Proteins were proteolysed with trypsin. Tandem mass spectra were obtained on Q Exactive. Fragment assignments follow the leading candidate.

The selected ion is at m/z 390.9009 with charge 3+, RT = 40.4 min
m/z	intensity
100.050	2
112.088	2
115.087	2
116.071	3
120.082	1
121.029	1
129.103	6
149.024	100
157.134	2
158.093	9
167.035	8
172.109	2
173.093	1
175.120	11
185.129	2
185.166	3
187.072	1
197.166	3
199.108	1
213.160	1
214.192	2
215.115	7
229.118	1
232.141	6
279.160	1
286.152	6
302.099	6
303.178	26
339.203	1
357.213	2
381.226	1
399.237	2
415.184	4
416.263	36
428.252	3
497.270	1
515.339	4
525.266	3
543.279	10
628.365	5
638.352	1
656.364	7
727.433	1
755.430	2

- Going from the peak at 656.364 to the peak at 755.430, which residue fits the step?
  That is a gap of 99.066, so it matches valine (V) (residue mass 99.068).

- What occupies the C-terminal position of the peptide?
  It is arginine (R).

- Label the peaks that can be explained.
  175.120 (y1 +R), 232.141 (y2 +G), 303.178 (y3 +A), 416.263 (y4 +I), 357.213 (b3 +KLD), 428.252 (b4 +A), 543.279 (b5 +D), 656.364 (b6 +L), 755.430 (b7 +V), 158.093 (y1-NH3), 215.115 (y2-NH3), 286.152 (y3-NH3), 399.237 (y4-NH3), 339.203 (b3-H2O), 525.266 (b5-H2O), 638.352 (b6-H2O), 214.192 (a2), 628.365 (a6), 727.433 (a7), 157.134 (int IA-CO), 185.129 (int IA), 185.166 (int LV-CO), 187.072 (int DA), 213.160 (int LV), 229.118 (int LD), 302.099 (int DAD), 415.184 (int LDAD), 112.088 (immonium R-NH3)

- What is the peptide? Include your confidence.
  KLDADLVIAGR (confidence 0.99)